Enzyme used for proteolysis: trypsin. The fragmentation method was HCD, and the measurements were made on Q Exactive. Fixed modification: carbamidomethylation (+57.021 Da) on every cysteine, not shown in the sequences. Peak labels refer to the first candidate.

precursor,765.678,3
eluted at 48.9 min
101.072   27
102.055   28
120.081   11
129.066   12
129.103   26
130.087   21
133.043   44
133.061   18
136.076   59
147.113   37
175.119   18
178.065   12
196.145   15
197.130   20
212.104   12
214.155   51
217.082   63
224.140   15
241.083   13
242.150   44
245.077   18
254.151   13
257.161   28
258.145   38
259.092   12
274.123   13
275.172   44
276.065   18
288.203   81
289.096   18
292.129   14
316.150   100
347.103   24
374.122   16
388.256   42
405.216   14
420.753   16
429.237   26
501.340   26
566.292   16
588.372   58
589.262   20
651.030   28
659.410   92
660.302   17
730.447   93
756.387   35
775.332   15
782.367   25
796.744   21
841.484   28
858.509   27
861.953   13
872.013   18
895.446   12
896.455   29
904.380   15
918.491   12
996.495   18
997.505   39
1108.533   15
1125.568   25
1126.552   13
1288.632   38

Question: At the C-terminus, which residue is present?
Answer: K = lysine.

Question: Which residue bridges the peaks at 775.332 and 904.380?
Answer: It works out to 129.048, which fits glutamate (E) (residue mass 129.043).

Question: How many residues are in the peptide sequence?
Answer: It has 20 residues.

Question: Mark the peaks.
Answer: immonium Q = 101.072 | immonium E = 102.055 | y1-H2O = 129.103 | y1-NH3 = 130.087 | immonium C(cam) = 133.043 | y1 = 147.113 | b2 = 217.082 | EE-H2O internal = 241.083 | DE internal = 245.077 | y2-H2O = 257.161 | y2-NH3 = 258.145 | EE internal = 259.092 | LC internal = 274.123 | y2 = 275.172 | DC internal = 276.065 | CQ internal = 289.096 | b3 = 316.150 | CAD internal = 347.103 | DEE internal = 374.122 | y3 = 388.256 | y8-H2O++ = 420.753 | b4 = 429.237 | y4 = 501.340 | y5 = 588.372 | b5 = 589.262 | y6 = 659.410 | b6 = 660.302 | y7 = 730.447 | b7 = 775.332 | y8-NH3 = 841.484 | y8 = 858.509 | b8 = 904.380

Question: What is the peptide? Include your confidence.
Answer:
  TDVLCADEEEDCQAASLLQK - 99%
Probably co-isolated: QLYQTLTDYDIR (2+, m/z 764.89): y1 = 175.119 | b2 = 242.150 | y2 = 288.203 | b3 = 405.216 | y4 = 566.292 | y6 = 782.367 | y8 = 996.495